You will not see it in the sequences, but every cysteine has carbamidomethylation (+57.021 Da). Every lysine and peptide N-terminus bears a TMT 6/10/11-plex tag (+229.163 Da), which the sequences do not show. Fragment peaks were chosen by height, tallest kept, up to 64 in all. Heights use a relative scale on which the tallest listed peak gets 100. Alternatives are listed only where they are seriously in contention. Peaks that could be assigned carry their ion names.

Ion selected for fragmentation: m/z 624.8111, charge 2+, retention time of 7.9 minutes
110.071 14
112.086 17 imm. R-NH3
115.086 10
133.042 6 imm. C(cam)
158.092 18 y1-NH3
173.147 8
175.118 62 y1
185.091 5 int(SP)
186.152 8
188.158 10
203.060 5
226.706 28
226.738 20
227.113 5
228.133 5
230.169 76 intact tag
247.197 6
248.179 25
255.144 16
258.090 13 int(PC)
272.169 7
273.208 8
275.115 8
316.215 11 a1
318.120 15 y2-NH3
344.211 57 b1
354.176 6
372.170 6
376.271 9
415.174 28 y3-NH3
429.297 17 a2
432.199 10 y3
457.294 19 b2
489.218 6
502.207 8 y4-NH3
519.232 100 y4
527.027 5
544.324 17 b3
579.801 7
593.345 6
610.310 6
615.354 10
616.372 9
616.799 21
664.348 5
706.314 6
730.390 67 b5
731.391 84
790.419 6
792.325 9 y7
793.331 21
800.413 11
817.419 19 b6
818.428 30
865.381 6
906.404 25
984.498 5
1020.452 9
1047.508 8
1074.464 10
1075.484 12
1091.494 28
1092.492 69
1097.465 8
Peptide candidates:
1) NISADSPCR (prob. 0.99)
Chemical formula: C47[13C]4H86N15[15N]O18S | Calculated mass: 1247.6131 Da | Precursor error: -4.4 ppm | Matched intensity: 48% | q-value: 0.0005 | Order not shown by the fragments: A4-D5, P7-C8

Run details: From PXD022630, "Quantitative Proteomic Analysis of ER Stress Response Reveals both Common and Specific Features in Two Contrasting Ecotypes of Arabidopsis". The sample was taken from Arabidopsis thaliana. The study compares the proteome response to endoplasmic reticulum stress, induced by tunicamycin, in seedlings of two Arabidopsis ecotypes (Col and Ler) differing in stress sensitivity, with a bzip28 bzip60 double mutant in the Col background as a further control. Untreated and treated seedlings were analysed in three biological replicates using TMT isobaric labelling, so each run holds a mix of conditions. Recorded for this sample: material: whole seedlings. For digestion, trypsin was used. For these measurements the instrument was Q Exactive and fragmentation was done by HCD.